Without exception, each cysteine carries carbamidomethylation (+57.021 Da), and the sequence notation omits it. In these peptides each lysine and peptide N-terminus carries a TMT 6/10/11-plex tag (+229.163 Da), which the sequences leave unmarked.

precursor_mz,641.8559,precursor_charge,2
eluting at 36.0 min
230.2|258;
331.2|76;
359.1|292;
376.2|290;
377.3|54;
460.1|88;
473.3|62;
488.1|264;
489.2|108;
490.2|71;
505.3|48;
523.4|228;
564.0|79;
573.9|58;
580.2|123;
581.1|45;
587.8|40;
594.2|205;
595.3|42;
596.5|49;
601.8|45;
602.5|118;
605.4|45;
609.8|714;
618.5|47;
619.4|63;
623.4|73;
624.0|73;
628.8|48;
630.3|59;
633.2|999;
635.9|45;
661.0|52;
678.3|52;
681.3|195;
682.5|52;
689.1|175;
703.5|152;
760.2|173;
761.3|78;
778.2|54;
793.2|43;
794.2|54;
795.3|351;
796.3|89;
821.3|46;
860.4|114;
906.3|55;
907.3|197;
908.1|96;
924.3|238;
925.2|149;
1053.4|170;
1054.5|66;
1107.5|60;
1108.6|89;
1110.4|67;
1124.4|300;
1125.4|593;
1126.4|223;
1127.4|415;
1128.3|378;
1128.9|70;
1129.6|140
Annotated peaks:
  331.2 a1
  359.1 b1
  376.2 y1
  377.3 y1 isotope
  460.1 a2
  488.1 b2
  489.2 b2 isotope
  523.4 y2
  594.2 y3
  595.3 y3 isotope
  633.2 parent-H2O^2+
  681.3 y4
  682.5 y4 isotope
  689.1 b4
  760.2 b5
  761.3 b5 isotope
  778.2 y5-NH3
  795.3 y5
  796.3 y5 isotope
  906.3 y6-H2O
  907.3 b6
  924.3 y6
  925.2 y6 isotope
Putative peptide: EENSAFK
Estimated confidence: 99%
Formula: C51[13C]8H93N11[15N]2O18 | Precursor mass error: +0.1 ppm | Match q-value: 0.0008 | Observed mass: 1281.697 Da

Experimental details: The study's record names Homo sapiens and Mus musculus. Recorded for this sample: material: hippocampus; tmt channels: Ubqln2 knockout and wild type littermates mixed; method: TMT10-plex SPS-MS3, Orbitrap Fusion; fraction: 10. The digestion used trypsin. Peptides were fragmented with CID. MS2 resolution: low (0.5 m/z tolerance).